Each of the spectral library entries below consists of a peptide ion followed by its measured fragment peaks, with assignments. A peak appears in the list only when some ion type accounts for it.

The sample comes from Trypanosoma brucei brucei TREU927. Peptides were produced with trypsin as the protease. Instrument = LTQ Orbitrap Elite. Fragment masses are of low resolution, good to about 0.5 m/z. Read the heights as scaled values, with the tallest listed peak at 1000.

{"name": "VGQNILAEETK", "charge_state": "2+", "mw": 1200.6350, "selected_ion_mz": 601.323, "ions": [[248.22,99,"y2"],[285.15,79,"b3"],[359.31,112,"y3-H2O"],[377.19,97,"y3"],[382.20,107,"b4-NH3"],[399.33,55,"b4"],[484.34,89,"a5"],[495.30,214,"b5-NH3"],[506.26,273,"y4"],[507.33,56,"y4+i"],[512.31,321,"b5"],[513.34,54,"b5+i"],[514.46,280,"y9-H2O^2"],[523.43,275,"y9^2"],[577.32,549,"y5"],[578.32,141,"y5+i"],[592.67,405,"precursor-H2O^2"],[608.37,61,"b6-NH3"],[625.38,110,"b6"],[679.42,69,"b7-NH3"],[690.43,1000,"y6"],[691.40,248,"y6+i"],[696.53,60,"b7"],[803.58,197,"y7"],[825.52,52,"b8"],[917.59,262,"y8"],[918.60,90,"y8+i"],[1102.72,82,"y10"]]}
Confidence: 99%